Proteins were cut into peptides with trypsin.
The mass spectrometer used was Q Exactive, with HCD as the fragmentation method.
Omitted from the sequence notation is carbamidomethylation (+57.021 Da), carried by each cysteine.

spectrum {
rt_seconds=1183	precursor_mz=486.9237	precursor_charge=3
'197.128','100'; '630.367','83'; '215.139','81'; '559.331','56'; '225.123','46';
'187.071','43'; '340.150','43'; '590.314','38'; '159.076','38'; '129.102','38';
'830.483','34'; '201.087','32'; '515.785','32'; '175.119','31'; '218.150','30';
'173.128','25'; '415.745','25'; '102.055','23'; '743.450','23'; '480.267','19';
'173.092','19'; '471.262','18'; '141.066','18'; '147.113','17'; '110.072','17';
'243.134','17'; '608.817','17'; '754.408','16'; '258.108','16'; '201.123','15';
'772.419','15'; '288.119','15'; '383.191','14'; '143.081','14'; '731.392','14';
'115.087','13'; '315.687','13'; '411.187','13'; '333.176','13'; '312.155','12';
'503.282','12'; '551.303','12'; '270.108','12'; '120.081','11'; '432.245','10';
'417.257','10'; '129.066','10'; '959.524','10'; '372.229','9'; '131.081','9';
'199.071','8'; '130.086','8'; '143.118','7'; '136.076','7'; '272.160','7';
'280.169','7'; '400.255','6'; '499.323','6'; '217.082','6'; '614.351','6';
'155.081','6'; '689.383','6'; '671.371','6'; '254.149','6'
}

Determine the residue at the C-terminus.
The residue is arginine (R).

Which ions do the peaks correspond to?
[(175.119, "y1"), (417.257, "y3"), (559.331, "y5"), (280.169, "y5²⁺"), (630.367, "y6"), (315.687, "y6²⁺"), (743.450, "y7"), (372.229, "y7²⁺"), (830.483, "y8"), (415.745, "y8²⁺"), (959.524, "y9"), (480.267, "y9²⁺"), (515.785, "y10²⁺"), (551.303, "y11²⁺"), (608.817, "y12²⁺"), (243.134, "b2"), (225.123, "b2-H2O"), (340.150, "b3-H2O"), (411.187, "b4-H2O"), (102.055, "a1"), (215.139, "a2"), (115.087, "internal-AA-CO"), (143.081, "internal-AA"), (159.076, "internal-DA-CO"), (173.092, "internal-AE-CO"), (173.128, "internal-SL-CO"), (187.071, "internal-DA"), (199.071, "internal-ES-H2O"), (201.087, "internal-AE"), (201.123, "internal-SL"), (217.082, "internal-ES"), (254.149, "internal-SLA-H2O"), (258.108, "internal-DAA"), (270.108, "internal-AES-H2O"), (272.160, "internal-SLA"), (288.119, "internal-AES")]

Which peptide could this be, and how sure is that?
ELDAAESLAAANKR (99%)